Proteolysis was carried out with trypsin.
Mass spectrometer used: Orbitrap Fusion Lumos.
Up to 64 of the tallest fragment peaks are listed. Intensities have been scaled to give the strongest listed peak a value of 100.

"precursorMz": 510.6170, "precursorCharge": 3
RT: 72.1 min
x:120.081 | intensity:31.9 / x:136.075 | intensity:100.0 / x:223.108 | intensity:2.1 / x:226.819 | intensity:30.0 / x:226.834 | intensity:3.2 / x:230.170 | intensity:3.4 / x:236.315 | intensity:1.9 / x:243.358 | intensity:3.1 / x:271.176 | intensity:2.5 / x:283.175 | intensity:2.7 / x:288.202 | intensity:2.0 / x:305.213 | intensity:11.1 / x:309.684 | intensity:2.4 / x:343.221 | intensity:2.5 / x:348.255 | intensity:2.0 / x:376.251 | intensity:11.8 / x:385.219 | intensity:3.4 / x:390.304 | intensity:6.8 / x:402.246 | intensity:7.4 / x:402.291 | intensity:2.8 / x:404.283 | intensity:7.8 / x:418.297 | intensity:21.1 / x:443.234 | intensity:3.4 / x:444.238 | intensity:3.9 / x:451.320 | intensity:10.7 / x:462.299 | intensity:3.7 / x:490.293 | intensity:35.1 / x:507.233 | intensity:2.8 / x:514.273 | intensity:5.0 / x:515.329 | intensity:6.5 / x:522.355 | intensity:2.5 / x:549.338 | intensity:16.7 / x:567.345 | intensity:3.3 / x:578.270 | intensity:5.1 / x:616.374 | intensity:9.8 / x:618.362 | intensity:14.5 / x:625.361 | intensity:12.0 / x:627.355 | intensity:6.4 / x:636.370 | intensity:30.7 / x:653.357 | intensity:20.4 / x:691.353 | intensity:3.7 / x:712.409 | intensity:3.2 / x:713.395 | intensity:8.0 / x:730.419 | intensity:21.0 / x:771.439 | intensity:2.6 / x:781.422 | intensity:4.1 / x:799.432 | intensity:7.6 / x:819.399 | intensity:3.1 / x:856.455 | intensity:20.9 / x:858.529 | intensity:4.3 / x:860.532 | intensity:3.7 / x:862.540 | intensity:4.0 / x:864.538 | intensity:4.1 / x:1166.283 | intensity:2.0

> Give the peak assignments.
y2	288.202
y3	402.246
y4	515.329
y5	616.374
y6	730.419
b1	376.251
b2	490.293
b3	653.357
y2-NH3	271.176
y3-NH3	385.219
y6-H2O	712.409
y6-NH3	713.395
a1	348.255
a2	462.299
a3	625.361
imm(F)	120.081
imm(Y)	136.075
intact tag	305.213

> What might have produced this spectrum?
(tmtpro)-ANYFNTLNLR
Posterior probability: 0.99

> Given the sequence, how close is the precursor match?
Computed m/z 510.6180, giving -2.0 ppm error.

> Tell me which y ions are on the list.
y2, y3, y4, y5 and y6.

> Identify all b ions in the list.
b1, b2 and b3.

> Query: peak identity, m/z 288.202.
The ion observed at m/z 288.202 is y2. It represents the last 2 residues (LR), charge 1+.